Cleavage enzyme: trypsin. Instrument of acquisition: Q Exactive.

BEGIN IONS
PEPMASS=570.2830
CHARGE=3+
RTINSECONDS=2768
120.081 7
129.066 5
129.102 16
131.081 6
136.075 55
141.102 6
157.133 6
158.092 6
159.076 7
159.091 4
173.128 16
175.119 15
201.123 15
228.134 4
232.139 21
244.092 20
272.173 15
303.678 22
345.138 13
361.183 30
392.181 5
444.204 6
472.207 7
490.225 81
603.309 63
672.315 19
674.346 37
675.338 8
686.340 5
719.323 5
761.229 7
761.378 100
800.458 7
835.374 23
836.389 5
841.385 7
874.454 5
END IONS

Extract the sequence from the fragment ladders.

Precursor m/z 570.2830 at 3+ works out to 1707.827 Da neutral mass.

y ions: C-terminus first, starting mass water plus a proton (19.018):
y1 175.119: +156.101 = R
y2 232.139: +57.020 = G
y3 361.183: +129.044 = E
y4 490.225: +129.042 = E
y5 603.309: +113.084 = L/I
y6 674.346: +71.037 = A
y7 761.378: +87.032 = S
y8 874.454: +113.076 = L/I
End of the y ladder to MH+: 834.38 = a gap, not read here

b ladder from the N-terminus, baseline proton = 1.007:
b2 201.123: +200.116 = possibly L/I + S, or T + V
b4 444.204: +243.081 = possibly D + Q, or E + N, or G + W
b6 672.315: +228.111 = possibly D + L/I, or E + V, or M + P
b7 835.374: +163.059 = Y

The steps fix (200.116 Da)(243.081 Da)(228.111 Da)YLSALEEGR, where a mass stands for residues that they leave open. Any L could be I.

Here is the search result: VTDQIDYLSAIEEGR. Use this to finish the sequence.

Gap 200.116 -> VT (200.116)
Gap 243.081 -> DQ (243.086)
Gap 228.111 -> ID (228.111)
Calculated mass 1707.832 Da; observed 1707.827 Da.

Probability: 0.99
Fragment ions: y1 175.12, y2 232.14, y3 361.18, y4 490.23, y5 603.31, y6 674.35, y7 761.38, y8 874.45, b2 201.12, b4 444.20, b6 672.32, b7 835.37, y1-NH3 158.09, y4-H2O 472.21, a2 173.13, internal-SA-CO 131.08, internal-SA 159.08, internal-DQ 244.09, internal-TDQ 345.14, internal-IDY 392.18, Imm-Y 136.08